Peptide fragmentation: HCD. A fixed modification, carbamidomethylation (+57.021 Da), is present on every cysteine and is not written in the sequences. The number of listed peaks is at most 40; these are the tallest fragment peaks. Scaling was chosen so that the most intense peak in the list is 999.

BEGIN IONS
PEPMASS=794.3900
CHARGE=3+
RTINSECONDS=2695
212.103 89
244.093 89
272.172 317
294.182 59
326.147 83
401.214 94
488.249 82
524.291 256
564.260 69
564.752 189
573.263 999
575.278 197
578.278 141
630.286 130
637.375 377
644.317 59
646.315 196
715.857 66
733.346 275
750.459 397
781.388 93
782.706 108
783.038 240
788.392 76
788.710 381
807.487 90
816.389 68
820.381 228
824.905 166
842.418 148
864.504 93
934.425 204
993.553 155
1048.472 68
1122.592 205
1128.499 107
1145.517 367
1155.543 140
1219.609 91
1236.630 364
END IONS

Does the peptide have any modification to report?
Modified: yes (deamidation on Q10).

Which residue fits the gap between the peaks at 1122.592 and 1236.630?
The spacing of 114.038 matches asparagine (N), whose residue mass is 114.043.

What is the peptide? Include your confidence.
PPVMVIIGGQ(deam)ENPNNSSASSEPR
Confidence: 0.98

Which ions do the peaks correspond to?
212.103 (NP internal); 244.093 (EN internal); 272.172 (y2); 294.182 (b3); 326.147 (NPN internal); 401.214 (y3); 488.249 (y4); 524.291 (b5); 564.260 (y11-18^2); 564.752 (y11-17^2); 573.263 (y11^2); 575.278 (y5); 630.286 (y12^2); 637.375 (b6); 646.315 (y6); 733.346 (y7); 750.459 (b7); 788.710 (prec-17^3); 807.487 (b8); 820.381 (y8); 864.504 (b9); 934.425 (y9); 993.553 (b10); 1048.472 (y10); 1122.592 (b11); 1128.499 (y11-17); 1145.517 (y11); 1219.609 (b12-17); 1236.630 (b12)

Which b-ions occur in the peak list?
b3, b5, b6, b7, b8, b9, b10, b11 and b12.

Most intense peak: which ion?
You are looking at y11^2 at m/z 573.263, which corresponds to the last 11 residues (PNNSSASSEPR), charge 2+.

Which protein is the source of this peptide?
Sal-like protein 2 (SALL2, Q9Y467), residues 60 to 82.